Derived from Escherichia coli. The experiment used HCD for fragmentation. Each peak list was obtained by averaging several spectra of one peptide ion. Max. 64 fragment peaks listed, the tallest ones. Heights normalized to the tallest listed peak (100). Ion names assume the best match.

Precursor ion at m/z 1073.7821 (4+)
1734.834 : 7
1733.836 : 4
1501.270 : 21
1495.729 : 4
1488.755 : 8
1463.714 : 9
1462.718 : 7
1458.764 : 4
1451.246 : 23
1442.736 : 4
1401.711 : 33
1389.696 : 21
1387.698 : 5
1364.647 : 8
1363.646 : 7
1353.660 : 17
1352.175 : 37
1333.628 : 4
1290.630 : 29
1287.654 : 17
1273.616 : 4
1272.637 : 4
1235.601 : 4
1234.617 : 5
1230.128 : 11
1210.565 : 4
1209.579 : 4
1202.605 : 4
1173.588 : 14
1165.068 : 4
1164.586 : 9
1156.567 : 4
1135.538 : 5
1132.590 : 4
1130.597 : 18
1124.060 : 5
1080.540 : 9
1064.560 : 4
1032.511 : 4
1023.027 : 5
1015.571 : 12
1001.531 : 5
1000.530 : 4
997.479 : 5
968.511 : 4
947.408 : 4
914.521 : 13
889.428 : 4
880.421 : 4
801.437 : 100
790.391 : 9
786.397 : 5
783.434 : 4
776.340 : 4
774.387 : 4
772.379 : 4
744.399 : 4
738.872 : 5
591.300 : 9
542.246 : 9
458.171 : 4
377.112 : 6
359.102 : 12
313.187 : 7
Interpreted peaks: 591.300 = y5 | 801.437 = y7 +PL | 914.521 = y8 +I | 1015.571 = y9 +T | 1130.597 = y10 +D | 1290.630 = y11 +C(+57.02) | 1389.696 = y12 +V | 1488.755 = y13 +V | 790.391 = b7 | 1000.530 = b9 +PI | 1234.617 = b11 +FS | 738.872 = b14++ +GNA | 774.387 = b15++ +A | 889.428 = b17++ +N(+0.98)N(+0.98) | 1164.586 = b32+++ | 783.434 = y7-H2O | 1272.637 = y11-H2O | 772.379 = b7-H2O | 1387.698 = b13-H2O | 880.421 = b17-H2O++ | 359.102 = internal-C(+57.02)DT-H2O | 377.112 = internal-C(+57.02)DT | 542.246 = internal-PLSDE | 1001.531 = b9 iso1 | 1235.601 = b11 iso1
Suggested sequence: VFAYATHPIFSGNAAN(+0.98)N(+0.98)LRN(+0.98)SVIDEVVVC(+57.02)DTIPLSDEIK
Match probability: 0.80
Other contenders: something else (confidence 0.20)